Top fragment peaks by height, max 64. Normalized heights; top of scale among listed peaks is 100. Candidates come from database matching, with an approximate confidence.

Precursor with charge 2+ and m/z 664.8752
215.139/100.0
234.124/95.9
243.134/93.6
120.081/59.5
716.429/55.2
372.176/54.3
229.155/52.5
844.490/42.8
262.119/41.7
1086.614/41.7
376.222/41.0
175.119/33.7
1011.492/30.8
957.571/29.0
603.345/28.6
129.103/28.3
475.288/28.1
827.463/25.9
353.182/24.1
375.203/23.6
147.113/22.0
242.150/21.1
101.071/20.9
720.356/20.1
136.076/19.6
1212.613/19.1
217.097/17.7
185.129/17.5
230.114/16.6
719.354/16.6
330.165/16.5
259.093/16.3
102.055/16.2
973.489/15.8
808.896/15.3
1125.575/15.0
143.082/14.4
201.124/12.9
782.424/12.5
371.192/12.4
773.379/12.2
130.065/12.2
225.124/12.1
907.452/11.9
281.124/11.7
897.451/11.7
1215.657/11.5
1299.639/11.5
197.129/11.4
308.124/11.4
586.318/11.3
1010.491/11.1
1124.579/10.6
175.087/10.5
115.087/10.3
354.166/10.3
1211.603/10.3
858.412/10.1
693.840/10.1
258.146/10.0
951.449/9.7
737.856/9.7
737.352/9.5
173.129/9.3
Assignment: LEELQLQVTQK - 0.99
Molecular formula: C58H101N15O20
Mass error: +0.8 ppm
Explained intensity: 52%
Cleavage: one end was not made by the enzyme
Stretches of unproven order: T9-Q10
What each peak is: [(101.071, "imm. Q"), (102.055, "imm. E"), (129.103, "y1-H2O"), (147.113, "y1"), (173.129, "VT-CO internal"), (201.124, "VT internal"), (215.139, "a2"), (225.124, "b2-H2O"), (230.114, "TQ internal"), (242.150, "LQ internal"), (243.134, "b2"), (258.146, "y2-NH3"), (259.093, "EE internal"), (353.182, "ELQ-H2O internal"), (354.166, "b3-H2O"), (371.192, "ELQ internal"), (372.176, "b3"), (376.222, "y3"), (475.288, "y4"), (586.318, "y5-NH3"), (603.345, "y5"), (716.429, "y6"), (827.463, "y7-NH3"), (844.490, "y7"), (957.571, "y8"), (1086.614, "y9"), (1215.657, "y10")]

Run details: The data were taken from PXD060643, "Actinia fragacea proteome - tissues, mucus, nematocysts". Origin (species): Actinia fragacea. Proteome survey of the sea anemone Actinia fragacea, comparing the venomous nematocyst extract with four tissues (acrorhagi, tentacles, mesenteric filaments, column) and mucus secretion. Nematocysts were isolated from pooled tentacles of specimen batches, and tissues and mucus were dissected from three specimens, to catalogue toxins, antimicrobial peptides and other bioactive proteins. Sample details: extract: SDT buffer protein extract, trypsin digest. Protein cleavage by trypsin. Which instrument and fragmentation? Q Exactive HF and HCD.